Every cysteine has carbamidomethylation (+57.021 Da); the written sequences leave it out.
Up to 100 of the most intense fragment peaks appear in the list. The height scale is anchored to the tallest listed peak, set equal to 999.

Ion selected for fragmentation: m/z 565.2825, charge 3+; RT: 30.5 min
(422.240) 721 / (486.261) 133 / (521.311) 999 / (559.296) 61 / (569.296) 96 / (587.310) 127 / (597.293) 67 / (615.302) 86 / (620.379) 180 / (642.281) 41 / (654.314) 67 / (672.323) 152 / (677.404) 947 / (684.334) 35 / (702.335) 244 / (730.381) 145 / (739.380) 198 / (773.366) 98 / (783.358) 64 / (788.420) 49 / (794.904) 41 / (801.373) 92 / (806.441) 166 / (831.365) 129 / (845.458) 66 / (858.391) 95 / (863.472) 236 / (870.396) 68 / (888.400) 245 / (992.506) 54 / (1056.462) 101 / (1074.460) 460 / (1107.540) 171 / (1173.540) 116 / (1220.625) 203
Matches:
1) SEEKLDEGEGVVGAFK	0.99
Mods: none
Formula: C73H116N18O28
Monoisotopic mass: 1692.8206 Da
Share of listed intensity explained: 88%
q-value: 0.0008
Peptide ends: one end was not made by the enzyme
Residues whose order the peaks leave open: S1-E2, E3-K4, G13-K16
Annotated peaks:
- y4, 422.240
- y5, 521.311
- y6, 620.379
- y7, 677.404
- y8, 806.441
- y9, 863.472
- y10, 992.506
- y11, 1107.540
- y12, 1220.625
- y14++, 739.380
- b5, 587.310
- b6, 702.335
- b7, 831.365
- b8, 888.400
- b10, 1074.460
- b11, 1173.540
- y8-H2O, 788.420
- y9-H2O, 845.458
- y14-H2O++, 730.381
- y15-H2O++, 794.904
- b5-H2O, 569.296
- b6-H2O, 684.334
- b8-H2O, 870.396
- b10-H2O, 1056.462
- int. EKLD, 486.261

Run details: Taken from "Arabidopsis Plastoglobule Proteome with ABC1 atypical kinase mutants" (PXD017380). Species of origin: Arabidopsis thaliana. Digested with trypsin. MS/MS acquired on Q Exactive.